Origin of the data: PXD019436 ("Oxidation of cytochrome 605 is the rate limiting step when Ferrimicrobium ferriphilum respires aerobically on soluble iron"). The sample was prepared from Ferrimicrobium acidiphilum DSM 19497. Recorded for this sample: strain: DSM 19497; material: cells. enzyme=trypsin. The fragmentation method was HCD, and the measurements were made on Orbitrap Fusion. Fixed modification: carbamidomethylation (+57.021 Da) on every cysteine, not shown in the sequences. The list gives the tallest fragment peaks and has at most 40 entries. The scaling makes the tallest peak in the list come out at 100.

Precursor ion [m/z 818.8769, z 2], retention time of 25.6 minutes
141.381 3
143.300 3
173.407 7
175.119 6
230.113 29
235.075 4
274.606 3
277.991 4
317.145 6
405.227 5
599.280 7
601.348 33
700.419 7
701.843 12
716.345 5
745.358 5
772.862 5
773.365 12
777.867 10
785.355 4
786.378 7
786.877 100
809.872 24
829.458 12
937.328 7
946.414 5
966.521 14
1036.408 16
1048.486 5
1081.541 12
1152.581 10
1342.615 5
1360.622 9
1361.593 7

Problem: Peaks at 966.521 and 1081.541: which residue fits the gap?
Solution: Observed difference: 115.020. Matching residue: aspartate (D). Residue mass: 115.027.

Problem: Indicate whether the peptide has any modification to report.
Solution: Yes. Modification entry: oxidation on M1.

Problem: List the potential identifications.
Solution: M[Oxidation]SSYADHEVPVMVR
P(correct): 99%

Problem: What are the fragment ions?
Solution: y1 (175.119), b2 (235.075), y3 (405.227), y5 (601.348), y6 (700.419), y12²⁺ (701.843), y13²⁺ (745.358), prec-CH4SO²⁺ (786.877), prec-H2O²⁺ (809.872), y7 (829.458), b8 (937.328), y8 (966.521), b9 (1036.408), y9 (1081.541), y10 (1152.581)

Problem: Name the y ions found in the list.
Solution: y1, y3, y5, y6, y7, y8, y9, y10, y12 and y13.